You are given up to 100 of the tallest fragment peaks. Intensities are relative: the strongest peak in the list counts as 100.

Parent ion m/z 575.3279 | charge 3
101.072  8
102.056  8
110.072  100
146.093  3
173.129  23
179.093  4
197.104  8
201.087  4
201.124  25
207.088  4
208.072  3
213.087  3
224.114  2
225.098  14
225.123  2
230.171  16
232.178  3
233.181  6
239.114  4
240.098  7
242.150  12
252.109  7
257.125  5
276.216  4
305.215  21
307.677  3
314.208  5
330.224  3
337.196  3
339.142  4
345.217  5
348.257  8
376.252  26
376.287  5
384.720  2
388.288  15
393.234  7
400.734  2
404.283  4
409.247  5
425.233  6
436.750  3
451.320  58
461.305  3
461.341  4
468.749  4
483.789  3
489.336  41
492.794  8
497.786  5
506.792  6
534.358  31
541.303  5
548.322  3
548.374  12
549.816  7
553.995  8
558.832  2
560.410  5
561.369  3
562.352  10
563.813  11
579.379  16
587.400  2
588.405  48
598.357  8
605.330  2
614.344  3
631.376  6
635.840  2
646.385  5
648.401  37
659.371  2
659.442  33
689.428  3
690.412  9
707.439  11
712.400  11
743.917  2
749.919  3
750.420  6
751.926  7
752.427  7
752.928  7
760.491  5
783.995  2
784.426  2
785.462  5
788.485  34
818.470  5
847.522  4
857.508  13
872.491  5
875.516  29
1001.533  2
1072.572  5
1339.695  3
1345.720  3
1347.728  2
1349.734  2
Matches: {"(+304.21)-ALVAESHNM(+15.99)K(+304.21)": "99%"}
Molecular formula: C62[13C]14H128N16[15N]4O22S
Calculated mass: 1722.9584 Da
Intensity explained: 65%
Protein: RNA polymerase-associated protein RTF1 homolog (RTF1, Q92541)
Protein's organism: Homo sapiens
Stretches of unproven order: none
Assigned peaks: 451.320 y1, 598.357 y2, 712.400 y3, 425.233 y4²⁺, 468.749 y5²⁺, 376.252 b1, 489.336 b2, 588.405 b3, 659.442 b4, 788.485 b5, 875.516 b6, 506.792 b7²⁺, 563.813 b8²⁺, 534.358 y2-CH4SO, 648.401 y3-CH4SO, 785.462 y4-CH4SO, 393.234 y4-CH4SO²⁺, 872.491 y5-CH4SO, 436.750 y5-CH4SO²⁺, 1001.533 y6-CH4SO, 1072.572 y7-CH4SO, 857.508 b6-H2O, 497.786 b7-H2O²⁺, 348.257 a1, 461.341 a2, 560.410 a3, 760.491 a5, 847.522 a6, 553.995 precursor-CH4SO³⁺, 197.104 internal SH-CO, 201.087 internal AE, 207.088 internal SH-H2O, 224.114 internal HN-CO, 225.098 internal SH, 252.109 internal HN, 339.142 internal SHN, 102.056 immonium E, 110.072 immonium H, 305.215 intact tag

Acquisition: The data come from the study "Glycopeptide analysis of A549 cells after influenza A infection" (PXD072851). Sample conditions: organism: Homo sapiens; influenza A virus; strain: A549; material: cells; fraction: F14. Proteins were digested with trypsin. Dissociation method: HCD.